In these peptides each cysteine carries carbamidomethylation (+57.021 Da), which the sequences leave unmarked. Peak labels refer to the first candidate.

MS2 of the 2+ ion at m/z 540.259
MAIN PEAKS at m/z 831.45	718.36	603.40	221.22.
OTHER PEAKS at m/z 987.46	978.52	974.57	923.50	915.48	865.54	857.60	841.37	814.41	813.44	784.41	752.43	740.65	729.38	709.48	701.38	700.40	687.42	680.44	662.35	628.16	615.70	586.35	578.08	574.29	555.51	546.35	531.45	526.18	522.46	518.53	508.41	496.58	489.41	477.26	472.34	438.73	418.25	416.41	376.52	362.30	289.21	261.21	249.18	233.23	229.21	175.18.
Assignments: 289.21 = y2, 418.25 = y3, 489.41 = y4, 603.40 = y5, 718.36 = y6, 831.45 = y7, 416.41 = y7^2, 978.52 = y8, 249.18 = b2, 701.38 = y6-NH3, 814.41 = y7-NH3, 221.22 = a2, 531.45 = parent-H2O^2
Match: TFLDNAENR
Probability: 99%
Chemical formula: C45H70N14O17; Share of listed intensity explained: 82%; Bonds covered: 7 of 8; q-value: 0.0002; Measured neutral mass: 1078.503 Da

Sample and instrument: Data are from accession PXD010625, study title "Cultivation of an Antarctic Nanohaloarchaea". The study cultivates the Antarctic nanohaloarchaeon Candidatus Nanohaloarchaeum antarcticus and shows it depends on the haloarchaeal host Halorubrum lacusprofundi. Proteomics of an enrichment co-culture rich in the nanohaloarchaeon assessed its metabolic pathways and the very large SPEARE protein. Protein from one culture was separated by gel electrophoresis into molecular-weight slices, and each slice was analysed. The proteins had been digested by trypsin. Tandem mass spectra were obtained on Orbitrap Fusion Lumos. Fragment tolerance: 0.5 m/z.